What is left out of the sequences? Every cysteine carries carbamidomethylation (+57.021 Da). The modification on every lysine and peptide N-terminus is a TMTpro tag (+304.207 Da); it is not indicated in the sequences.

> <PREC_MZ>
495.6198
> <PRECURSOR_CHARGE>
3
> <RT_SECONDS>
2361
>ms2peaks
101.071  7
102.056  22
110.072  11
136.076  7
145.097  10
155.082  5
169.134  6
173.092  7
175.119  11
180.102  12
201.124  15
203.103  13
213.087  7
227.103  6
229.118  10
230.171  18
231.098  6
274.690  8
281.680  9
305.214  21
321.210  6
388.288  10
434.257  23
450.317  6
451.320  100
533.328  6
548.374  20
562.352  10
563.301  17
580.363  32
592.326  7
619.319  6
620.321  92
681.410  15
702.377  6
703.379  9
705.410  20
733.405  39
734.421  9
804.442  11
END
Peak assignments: y1 +K (451.320), y2 +E (580.363), y3 +T (681.410), b1 +E (434.257), b2 +E (563.301), b3 +G (620.321), b4 +L (733.405), b5 +A (804.442), y2-H2O (562.352), y2-H2O++ (281.680), a3 (592.326), a4 (705.410), AT-CO internal (145.097), AT-H2O internal (155.082), AT internal (173.092), TE-CO internal (203.103), TE-H2O internal (213.087), TE internal (231.098), Imm-E (102.056), tag ion (305.214)
Putative peptide: EEGLATEK
Reliability: very high, 99%
PTMs: only the fixed ones; Chemical formula: C52[13C]14H111N11[15N]4O22; Calculated mass: 1483.8379 Da; Explained intensity: 71%; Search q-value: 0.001; Precursor neutral mass: 1483.838 Da; Stretches of unproven order: none

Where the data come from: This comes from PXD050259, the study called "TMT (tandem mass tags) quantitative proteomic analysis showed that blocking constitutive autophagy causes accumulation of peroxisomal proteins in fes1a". Sample origin: Arabidopsis thaliana. Sample conditions: material: seedlings; medium: MS solid medium. Peptides were produced with trypsin as the protease. Fragmentation: HCD; instrument: Q Exactive HF.